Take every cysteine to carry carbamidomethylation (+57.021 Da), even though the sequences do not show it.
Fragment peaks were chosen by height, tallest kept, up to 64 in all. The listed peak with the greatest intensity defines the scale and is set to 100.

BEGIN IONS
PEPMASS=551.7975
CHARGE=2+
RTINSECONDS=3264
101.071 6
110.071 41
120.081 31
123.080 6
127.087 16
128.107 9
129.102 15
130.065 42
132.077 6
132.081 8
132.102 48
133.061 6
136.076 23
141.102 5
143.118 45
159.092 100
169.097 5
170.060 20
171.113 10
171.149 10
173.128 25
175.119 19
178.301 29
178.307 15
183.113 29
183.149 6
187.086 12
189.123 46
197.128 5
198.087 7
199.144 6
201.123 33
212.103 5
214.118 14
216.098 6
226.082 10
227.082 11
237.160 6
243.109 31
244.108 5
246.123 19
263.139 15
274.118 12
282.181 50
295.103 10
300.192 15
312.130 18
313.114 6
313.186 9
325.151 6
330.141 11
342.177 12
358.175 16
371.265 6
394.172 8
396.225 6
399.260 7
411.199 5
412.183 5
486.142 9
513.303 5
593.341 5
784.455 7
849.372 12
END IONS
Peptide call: VTVVNQSWGL, almost certain, 99%
Modifications: none | Matched intensity: 41% | Bonds covered: 6 of 9 | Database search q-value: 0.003 | From protein: EF-hand domain-containing protein (O3P69_014047, A0AAW0SU72) | Protein positions: 234-243 | Measured neutral mass: 1101.580 Da | Cleavage: one end was not made by the enzyme | Residues the ladder does not order: V1-T2, Q6-W8
Labelled peaks:
132.102: y1+
189.123: y2+
201.123: b2+
300.192: b3+
399.260: b4+
513.303: b5+
171.113: y2-H2O+
183.113: b2-H2O+
282.181: b3-H2O+
173.128: a2+
371.265: a4+
312.130: internal-NQS-H2O
313.186: internal-VVN
330.141: internal-NQS
342.177: internal-VNQ
101.071: Q immonium
159.092: W immonium

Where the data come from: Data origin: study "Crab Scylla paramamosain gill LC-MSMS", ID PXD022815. The analysed material came from Scylla paramamosain. Digest: trypsin. Mass spectrometer: Orbitrap Fusion Lumos. Fragmentation method: HCD.